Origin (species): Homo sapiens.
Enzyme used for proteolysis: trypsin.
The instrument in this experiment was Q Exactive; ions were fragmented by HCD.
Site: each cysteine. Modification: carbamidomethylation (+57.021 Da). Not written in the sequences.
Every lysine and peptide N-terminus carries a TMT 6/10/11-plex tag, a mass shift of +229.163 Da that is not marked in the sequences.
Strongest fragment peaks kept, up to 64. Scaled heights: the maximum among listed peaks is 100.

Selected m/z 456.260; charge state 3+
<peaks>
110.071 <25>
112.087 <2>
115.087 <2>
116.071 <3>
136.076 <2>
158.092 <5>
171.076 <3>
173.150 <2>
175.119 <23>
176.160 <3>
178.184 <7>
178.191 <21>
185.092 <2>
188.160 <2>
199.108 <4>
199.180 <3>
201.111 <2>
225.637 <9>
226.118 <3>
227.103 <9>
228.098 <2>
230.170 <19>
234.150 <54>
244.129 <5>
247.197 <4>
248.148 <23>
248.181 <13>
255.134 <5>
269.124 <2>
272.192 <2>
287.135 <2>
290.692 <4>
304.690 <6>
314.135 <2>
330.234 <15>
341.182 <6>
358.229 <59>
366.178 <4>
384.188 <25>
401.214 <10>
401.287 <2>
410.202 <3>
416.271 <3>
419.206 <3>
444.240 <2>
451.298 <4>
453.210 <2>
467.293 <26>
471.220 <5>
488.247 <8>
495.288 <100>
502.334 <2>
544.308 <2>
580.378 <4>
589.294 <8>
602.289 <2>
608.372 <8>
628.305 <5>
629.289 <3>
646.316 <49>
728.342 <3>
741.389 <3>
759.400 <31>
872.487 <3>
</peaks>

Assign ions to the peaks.
mz,ion
175.119,y1 +R
401.214,y3 +PE
201.111,y3(2+)
488.247,y4 +S
589.294,y5 +T
646.316,y6 +G
759.400,y7 +L
872.487,y8 +L
358.229,b1 +Q
495.288,b2 +H
248.148,b2(2+)
608.372,b3 +L
304.690,b3(2+)
158.092,y1-17
287.135,y2-17
384.188,y3-17
471.220,y4-17
628.305,y6-18
629.289,y6-17
741.389,y7-18
330.234,a1
467.293,a2
580.378,a3
185.092,internal SP
199.108,internal PE-28
227.103,internal PE
314.135,internal SPE
110.071,immonium H
112.087,immonium R-17
230.170,intact tag

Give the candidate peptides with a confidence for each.
QHLLGTSPER
Assignment confidence: 0.99
Not ruled out: none

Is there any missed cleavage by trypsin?
No missed sites.